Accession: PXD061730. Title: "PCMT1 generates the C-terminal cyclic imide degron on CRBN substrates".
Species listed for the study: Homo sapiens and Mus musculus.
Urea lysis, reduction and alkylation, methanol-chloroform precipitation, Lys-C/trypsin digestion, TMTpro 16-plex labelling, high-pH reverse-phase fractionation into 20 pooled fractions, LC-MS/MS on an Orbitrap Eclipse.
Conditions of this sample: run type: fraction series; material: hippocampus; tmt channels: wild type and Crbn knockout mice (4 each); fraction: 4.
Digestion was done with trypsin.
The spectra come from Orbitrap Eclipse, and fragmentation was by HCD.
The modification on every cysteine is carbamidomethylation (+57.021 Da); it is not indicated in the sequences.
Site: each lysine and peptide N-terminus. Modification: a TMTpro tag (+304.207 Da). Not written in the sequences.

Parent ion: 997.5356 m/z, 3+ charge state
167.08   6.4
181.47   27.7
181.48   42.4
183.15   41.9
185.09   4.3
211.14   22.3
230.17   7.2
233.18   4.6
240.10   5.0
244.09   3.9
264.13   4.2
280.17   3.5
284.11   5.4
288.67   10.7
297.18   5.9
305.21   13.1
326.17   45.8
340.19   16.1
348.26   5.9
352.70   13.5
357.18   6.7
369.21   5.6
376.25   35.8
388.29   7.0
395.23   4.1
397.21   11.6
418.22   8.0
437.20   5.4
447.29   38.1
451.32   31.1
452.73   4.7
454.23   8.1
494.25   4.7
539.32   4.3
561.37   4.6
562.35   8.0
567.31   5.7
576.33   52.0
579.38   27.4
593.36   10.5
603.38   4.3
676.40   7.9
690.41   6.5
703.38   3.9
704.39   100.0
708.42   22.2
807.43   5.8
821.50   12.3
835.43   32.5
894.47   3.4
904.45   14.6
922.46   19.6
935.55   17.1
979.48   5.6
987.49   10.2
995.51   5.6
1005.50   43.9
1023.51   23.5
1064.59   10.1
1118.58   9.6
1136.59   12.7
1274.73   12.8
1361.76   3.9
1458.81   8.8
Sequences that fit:
1. AAEQMSTLPIDAPSPLENLEQK (99%)
PTMs: only the fixed ones; Mass error: -2.6 ppm; Intensity explained: 79%; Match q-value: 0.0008; Protein match: Microtubule-associated protein 4 (Map4, P27546); Residues: 604-625; Measured neutral mass: 2989.585 Da; Order taken from the database: P9-A12, P15-L16
Peak identities:
167.08   6.4 <internal PS-H2O>
181.47   27.7 <?>
181.48   42.4 <?>
183.15   41.9 <internal LP-CO>
185.09   4.3 <internal PS>
211.14   22.3 <internal LP>
230.17   7.2 <?>
233.18   4.6 <?>
240.10   5.0 <?>
244.09   3.9 <internal EN>
264.13   4.2 <?>
280.17   3.5 <?>
284.11   5.4 <?>
288.67   10.7 <?>
297.18   5.9 <?>
305.21   13.1 <tag ion>
326.17   45.8 <internal PID>
340.19   16.1 <internal PLE>
348.26   5.9 <a1>
352.70   13.5 <?>
357.18   6.7 <internal LEN>
369.21   5.6 <?>
376.25   35.8 <b1>
388.29   7.0 <?>
395.23   4.1 <internal PSPL>
397.21   11.6 <internal PIDA>
418.22   8.0 <?>
437.20   5.4 <?>
447.29   38.1 <b2>
451.32   31.1 <y1>
452.73   4.7 <?>
454.23   8.1 <internal PLEN>
494.25   4.7 <?>
539.32   4.3 <?>
561.37   4.6 <y2-H2O>
562.35   8.0 <y2-NH3>
567.31   5.7 <internal PLENL>
576.33   52.0 <b3>
579.38   27.4 <y2>
593.36   10.5 <?>
603.38   4.3 <?>
676.40   7.9 <a4>
690.41   6.5 <y3-H2O>
703.38   3.9 <?>
704.39   100.0 <b4>
708.42   22.2 <y3>
807.43   5.8 <a5>
821.50   12.3 <y4>
835.43   32.5 <b5>
894.47   3.4 <a6>
904.45   14.6 <b6-H2O>
922.46   19.6 <b6>
935.55   17.1 <y5>
979.48   5.6 <?>
987.49   10.2 <?>
995.51   5.6 <a7>
1005.50   43.9 <b7-H2O>
1023.51   23.5 <b7>
1064.59   10.1 <y6>
1118.58   9.6 <b8-H2O>
1136.59   12.7 <b8>
1274.73   12.8 <y8>
1361.76   3.9 <y9>
1458.81   8.8 <y10>